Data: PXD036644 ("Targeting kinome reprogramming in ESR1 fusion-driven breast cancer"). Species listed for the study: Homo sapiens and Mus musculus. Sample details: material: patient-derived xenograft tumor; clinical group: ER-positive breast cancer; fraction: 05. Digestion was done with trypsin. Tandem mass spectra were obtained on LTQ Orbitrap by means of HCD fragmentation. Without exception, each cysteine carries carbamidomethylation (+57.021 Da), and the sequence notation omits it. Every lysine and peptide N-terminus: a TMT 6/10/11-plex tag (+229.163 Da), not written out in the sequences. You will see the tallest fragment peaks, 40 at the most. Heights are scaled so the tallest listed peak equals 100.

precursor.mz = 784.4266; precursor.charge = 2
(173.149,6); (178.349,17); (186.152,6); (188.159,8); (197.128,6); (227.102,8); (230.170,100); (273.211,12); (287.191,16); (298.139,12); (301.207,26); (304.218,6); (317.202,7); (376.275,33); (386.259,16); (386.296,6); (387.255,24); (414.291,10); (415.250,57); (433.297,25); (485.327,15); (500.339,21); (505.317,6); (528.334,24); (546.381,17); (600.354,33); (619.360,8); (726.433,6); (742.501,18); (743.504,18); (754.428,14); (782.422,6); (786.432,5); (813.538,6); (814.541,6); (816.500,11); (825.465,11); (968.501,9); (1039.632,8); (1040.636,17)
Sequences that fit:
* AIADWYNEK (confidence 99%)
Mods: only the fixed ones
Organism: Homo sapiens
Labelled peaks: tag ion = 230.170; b4 = 600.354; y1 = 376.275; b1 = 301.207; b3 = 485.327; a1 = 273.211; b2 = 414.291; y5 = 968.501; y3 = 619.360; y4 = 782.422; y2 = 505.317; a2 = 386.296; b5 = 786.432
Another precursor seems to contribute: GQLPEAPVIGK [z=2] - b2 = 415.250; y2 = 433.297; b3 = 528.334; y3 = 546.381; y5 = 742.501; b5 = 754.428; y6 = 813.538; b6 = 825.465; y8 = 1039.632